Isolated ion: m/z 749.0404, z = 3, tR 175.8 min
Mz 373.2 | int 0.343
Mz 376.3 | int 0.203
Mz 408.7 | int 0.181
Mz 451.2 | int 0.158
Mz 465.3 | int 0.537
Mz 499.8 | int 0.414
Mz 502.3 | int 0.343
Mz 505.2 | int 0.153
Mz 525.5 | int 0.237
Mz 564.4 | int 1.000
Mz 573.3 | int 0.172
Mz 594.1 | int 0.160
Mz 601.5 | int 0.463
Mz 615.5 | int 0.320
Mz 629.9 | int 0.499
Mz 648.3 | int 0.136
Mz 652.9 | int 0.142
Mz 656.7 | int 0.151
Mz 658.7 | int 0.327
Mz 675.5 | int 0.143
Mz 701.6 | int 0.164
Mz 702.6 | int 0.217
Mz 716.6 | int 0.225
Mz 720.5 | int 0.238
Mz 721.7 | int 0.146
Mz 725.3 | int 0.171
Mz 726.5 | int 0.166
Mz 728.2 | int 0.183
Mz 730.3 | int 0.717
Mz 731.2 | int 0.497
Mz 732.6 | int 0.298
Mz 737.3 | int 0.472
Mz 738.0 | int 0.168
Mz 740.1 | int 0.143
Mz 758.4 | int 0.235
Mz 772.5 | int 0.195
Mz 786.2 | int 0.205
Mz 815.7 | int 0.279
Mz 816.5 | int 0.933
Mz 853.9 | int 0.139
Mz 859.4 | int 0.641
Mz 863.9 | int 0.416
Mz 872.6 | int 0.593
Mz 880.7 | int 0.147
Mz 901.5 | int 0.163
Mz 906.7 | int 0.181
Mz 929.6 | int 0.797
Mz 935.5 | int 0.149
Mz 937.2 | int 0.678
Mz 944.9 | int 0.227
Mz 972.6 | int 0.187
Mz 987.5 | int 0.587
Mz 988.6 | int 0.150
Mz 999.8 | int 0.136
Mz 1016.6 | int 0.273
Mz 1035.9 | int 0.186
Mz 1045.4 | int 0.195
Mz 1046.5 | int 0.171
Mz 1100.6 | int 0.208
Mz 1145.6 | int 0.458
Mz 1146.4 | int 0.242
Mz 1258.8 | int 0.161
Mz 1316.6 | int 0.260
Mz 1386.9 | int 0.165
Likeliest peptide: (+229.16)-ELESQISELQEDLES(-18.01)ER
Confidence: low, 60%
Alternative assignments: (+229.16)-ELESQISELQEDLESE(-18.01)R, very low, 30%
Protein: Myosin-9 (MYH9, P35579)
Position in protein: 1108-1124
Protein's organism: Homo sapiens
Annotation for the first candidate: y3 373.2, y4 502.3, y6 730.3, y7 859.4, y8 987.5, y9 1100.6, y11 1316.6, y11^2 658.7, b3 601.5, b5 816.5, b6 929.6, b7 1016.6, b8 1145.6, b9 1258.8, b9^2 629.9, b10 1386.9, b11^2 758.4, b13^2 872.6, b14^2 937.2, b8-H2O^2 564.4, a6 901.5, y5 or y10^2 615.5, y8+i 988.6

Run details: Source species: Homo sapiens. Experimental condition: run type: fraction series; strain: Jurkat; material: cells; health: T-cell acute lymphoblastic leukemia cell line; time: 4 hours; tmt channels: vehicle (DMSO) x3, ALV1 1 µM, ALV2 1 µM; fraction: 14. The proteins underwent trypsin digestion. Spectra were acquired by CID fragmentation; the instrument was Orbitrap Fusion Lumos. Low-resolution MS/MS; allow 0.5 m/z on fragment masses.